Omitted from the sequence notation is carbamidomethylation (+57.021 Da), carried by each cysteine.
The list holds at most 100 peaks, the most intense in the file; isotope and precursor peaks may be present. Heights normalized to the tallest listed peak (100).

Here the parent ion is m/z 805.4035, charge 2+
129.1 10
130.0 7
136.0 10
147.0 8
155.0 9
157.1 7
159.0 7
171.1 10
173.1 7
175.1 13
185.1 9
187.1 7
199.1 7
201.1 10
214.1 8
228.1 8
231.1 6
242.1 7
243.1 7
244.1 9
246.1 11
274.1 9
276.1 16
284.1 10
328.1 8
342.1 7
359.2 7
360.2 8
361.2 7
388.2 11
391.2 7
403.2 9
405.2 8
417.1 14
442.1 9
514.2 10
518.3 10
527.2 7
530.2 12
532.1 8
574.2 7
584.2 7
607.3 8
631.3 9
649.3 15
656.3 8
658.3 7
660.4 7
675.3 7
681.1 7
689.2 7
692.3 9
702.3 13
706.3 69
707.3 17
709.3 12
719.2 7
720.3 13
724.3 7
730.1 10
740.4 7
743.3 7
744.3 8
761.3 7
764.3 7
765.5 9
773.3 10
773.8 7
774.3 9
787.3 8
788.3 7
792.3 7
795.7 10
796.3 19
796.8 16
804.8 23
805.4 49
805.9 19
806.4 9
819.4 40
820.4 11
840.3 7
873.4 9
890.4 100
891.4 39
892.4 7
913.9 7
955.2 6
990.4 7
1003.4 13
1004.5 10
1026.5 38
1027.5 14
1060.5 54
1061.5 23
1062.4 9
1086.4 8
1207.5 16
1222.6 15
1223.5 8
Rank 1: ATETM[+15.9949]GIALGMIETR
Confidence in the match: 99%
Close rivals: none
Modified residues: oxidation on M5 | Monoisotopic mass: 1608.7851 Da | Mass error: +4.5 ppm | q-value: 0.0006 | Residues whose order the peaks leave open: A1-T2, E3-T4
Assignments: b(2)-H2O+ 155.0 | y(1)-H2O+ 157.1 | b(2)+ 173.1 | y(1)+ 175.1 | a(3)+ 274.1 | y(2)+ 276.1 | b(3)-H2O+ 284.1 | b(4)+ 403.2 | y(3)+ 405.2 | y(4)+ 518.3 | b(5)-H2O+ 532.1 | b(6)+ 607.3 | y(5)-H2O+ 631.3 | y(5)+ 649.3 | y(6)-NH3+ 689.2 | a(7)+ 692.3 | b(7)-H2O+ 702.3 | y(6)+ 706.3 | y(6)+ M+1 707.3 | b(7)+ 720.3 | b(8)-H2O+ 773.3 | precursor-H2O++ 796.3 | y(7)+ 819.4 | y(7)+ M+1 820.4 | y(8)-NH3+ 873.4 | y(8)+ 890.4 | y(8)+ M+1 891.4 | y(9)+ 1003.4 | y(9)+ M+1 1004.5 | y(10)+ 1060.5 | y(10)+ M+1 1061.5 | y(11)+ 1207.5

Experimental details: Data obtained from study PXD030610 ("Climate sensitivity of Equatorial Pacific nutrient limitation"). Recorded for this sample: organism: marine plankton community; material: filtered near-surface seawater particles. Digestion: trypsin. Instrument | Orbitrap Fusion. Low-resolution MS/MS; allow 0.5 m/z on fragment masses.